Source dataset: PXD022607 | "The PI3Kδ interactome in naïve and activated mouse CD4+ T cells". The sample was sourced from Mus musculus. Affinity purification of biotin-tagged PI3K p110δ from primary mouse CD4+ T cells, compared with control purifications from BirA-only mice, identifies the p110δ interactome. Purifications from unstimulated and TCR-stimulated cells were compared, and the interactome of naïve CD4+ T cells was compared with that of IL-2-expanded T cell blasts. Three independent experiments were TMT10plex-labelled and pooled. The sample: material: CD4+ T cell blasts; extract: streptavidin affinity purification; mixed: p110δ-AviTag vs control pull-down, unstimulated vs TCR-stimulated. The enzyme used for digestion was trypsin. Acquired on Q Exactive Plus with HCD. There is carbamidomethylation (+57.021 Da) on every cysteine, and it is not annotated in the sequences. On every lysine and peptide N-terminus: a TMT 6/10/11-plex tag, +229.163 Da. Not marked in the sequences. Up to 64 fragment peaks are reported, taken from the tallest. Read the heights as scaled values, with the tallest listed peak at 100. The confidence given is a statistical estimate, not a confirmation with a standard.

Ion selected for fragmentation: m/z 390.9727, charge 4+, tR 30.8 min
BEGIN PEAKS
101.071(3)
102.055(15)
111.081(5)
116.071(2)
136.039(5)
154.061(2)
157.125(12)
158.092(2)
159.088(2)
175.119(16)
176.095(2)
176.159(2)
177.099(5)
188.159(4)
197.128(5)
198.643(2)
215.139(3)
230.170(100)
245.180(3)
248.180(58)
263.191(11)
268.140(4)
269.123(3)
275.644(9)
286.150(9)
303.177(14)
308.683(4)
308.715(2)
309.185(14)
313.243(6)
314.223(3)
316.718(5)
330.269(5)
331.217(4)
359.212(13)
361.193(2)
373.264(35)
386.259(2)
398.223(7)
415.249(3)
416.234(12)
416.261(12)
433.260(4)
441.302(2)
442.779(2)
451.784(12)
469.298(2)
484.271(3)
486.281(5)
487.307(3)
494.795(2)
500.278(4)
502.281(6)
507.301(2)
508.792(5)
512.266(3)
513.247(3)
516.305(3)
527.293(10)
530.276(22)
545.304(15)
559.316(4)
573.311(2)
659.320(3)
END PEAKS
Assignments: y1 175.119; y2 303.177; y3 416.261; y4 545.304; y5^2 451.784; y6^2 516.305; b1 359.212; b2 416.234; b3 530.276; b4 659.320; b5^2 508.792; b6^2 573.311; y1-NH3 158.092; y2-NH3 286.150; y4-H2O 527.293; y5-H2O^2 442.779; y6-H2O^2 507.301; b2-H2O 398.223; b3-H2O 512.266; b3-NH3 513.247; b5-NH3^2 500.278; a1 331.217; a3 502.281; immonium Q 101.071; immonium E 102.055; intact tag 230.170
Possible identities:
- EGNEKEIQR (confidence 99%)
Modifications: only the fixed ones
Mass error: -3.6 ppm
Explained intensity: 55%
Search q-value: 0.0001
Source protein: Phosphatidylinositol 3-kinase regulatory subunit alpha (Pik3r1, P26450)
Location: 515-523
Residues the ladder does not order: none